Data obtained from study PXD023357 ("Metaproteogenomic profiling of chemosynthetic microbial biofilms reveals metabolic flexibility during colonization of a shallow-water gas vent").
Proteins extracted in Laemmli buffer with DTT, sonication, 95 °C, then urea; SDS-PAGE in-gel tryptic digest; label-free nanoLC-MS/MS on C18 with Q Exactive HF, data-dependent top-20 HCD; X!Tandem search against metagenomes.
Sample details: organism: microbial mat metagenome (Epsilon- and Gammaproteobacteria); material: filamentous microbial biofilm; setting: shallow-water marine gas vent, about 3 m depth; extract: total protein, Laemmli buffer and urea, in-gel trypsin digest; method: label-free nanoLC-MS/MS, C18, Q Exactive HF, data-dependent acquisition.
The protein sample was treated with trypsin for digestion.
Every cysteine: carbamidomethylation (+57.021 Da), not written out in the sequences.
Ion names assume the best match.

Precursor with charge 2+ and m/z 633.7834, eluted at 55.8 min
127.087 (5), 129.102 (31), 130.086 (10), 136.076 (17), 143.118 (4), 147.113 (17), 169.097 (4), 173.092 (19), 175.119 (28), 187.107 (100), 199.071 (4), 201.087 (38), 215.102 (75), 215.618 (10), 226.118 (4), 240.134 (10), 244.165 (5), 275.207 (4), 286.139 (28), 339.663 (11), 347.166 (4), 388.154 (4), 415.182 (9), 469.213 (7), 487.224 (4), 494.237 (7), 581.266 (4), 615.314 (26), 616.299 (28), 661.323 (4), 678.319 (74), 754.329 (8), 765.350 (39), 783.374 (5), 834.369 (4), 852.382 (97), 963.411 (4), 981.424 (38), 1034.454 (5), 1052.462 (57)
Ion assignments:
187.11 → a2
852.38 → y8
215.10 → b2
678.32 → y6
1052.46 → y10
765.35 → y7
981.42 → y9
201.09 → int. AE
286.14 → b3
175.12 → y1
173.09 → int. AE-CO
339.66 → y6++
415.18 → b4
494.24 → y4
1034.45 → y10-H2O
581.27 → y5
347.17 → y3
963.41 → y9-H2O
834.37 → y8-H2O
Plausible peptides: {"DVAESSPSFGDR": "99%"}
Molecular formula: C52H79N15O22 | Calculated monoisotopic mass: 1265.5524 Da | Share of listed intensity explained: 75% | Bond coverage: 9 of 11 | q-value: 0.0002 | Observed mass: 1265.552 Da